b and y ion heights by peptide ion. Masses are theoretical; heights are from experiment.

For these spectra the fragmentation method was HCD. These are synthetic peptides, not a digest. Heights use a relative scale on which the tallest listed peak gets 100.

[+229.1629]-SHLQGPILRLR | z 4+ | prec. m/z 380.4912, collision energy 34
175.119[20.0] (y1)
227.634[22.0] (b2 2+)
256.513[2.0] (y6 3+)
279.198[3.0] (y4 2+)
284.176[2.0] (b3 2+)
288.203[9.0] (y2)
317.202[31.0] (b1)
318.207[3.0] (y8 3+)
335.740[3.0] (y5 2+)
348.206[5.0] (b4 2+)
376.716[14.0] (b5 2+)
384.266[21.0] (y6 2+)
401.588[2.0] (y10 3+)
411.254[2.0] (b9 3+)
412.777[82.0] (y7 2+)
425.243[4.0] (b6 2+)
444.304[2.0] (y3)
454.261[100.0] (b2)
476.806[71.0] (y8 2+)
533.348[25.0] (y9 2+)
557.388[3.0] (y4)
567.345[10.0] (b3)
670.472[1.0] (y5)
767.525[1.0] (y6)
824.547[2.0] (y7)

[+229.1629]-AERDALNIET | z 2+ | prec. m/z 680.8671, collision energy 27
120.066[2.0] (y1)
249.108[3.0] (y2)
301.207[2.0] (b1)
362.192[1.0] (y3)
386.711[2.0] (b5 2+)
430.250[3.0] (b2)
443.253[4.0] (b6 2+)
500.275[29.0] (b7 2+)
556.817[29.0] (b8 2+)
586.351[1.0] (b3)
621.338[100.0] (b9 2+)
660.356[2.0] (y6)
701.378[8.0] (b4)
772.415[1.0] (b5)
885.499[3.0] (b6)
931.484[2.0] (y8)
999.542[7.0] (b7)
1060.527[1.0] (y9)
1112.626[4.0] (b8)
1241.669[1.0] (b9)

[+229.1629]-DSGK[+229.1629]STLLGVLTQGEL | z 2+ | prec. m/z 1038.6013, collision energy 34
318.166[2.0] (y3)
345.197[14.0] (b1)
432.229[2.0] (b2)
446.225[3.0] (y4)
547.272[5.0] (y5)
630.882[31.0] (b8 2+)
659.393[95.0] (b9 2+)
708.927[100.0] (b10 2+)
765.469[66.0] (b11 2+)
794.480[5.0] (y13 2+)
815.993[28.0] (b12 2+)
846.509[4.0] (b4)
866.506[2.0] (y15 2+)
880.022[20.0] (b13 2+)
908.533[20.0] (b14 2+)
933.541[2.0] (b5)
973.054[19.0] (b15 2+)
1034.588[5.0] (b6)
1147.672[12.0] (b7)
1260.756[11.0] (b8)
1317.778[14.0] (b9)
1416.846[13.0] (b10)
1529.930[6.0] (b11)
1630.978[3.0] (b12)

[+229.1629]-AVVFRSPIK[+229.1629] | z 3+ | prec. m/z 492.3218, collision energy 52
293.710[1.0] (y3 2+)
301.207[75.0] (b1)
376.276[51.0] (y1)
400.276[100.0] (b2)
401.760[5.0] (b5 2+)
445.276[2.0] (b6 2+)
489.360[18.0] (y2)
499.344[53.0] (b3)
586.413[15.0] (y3)
646.413[8.0] (b4)
673.445[6.0] (y4)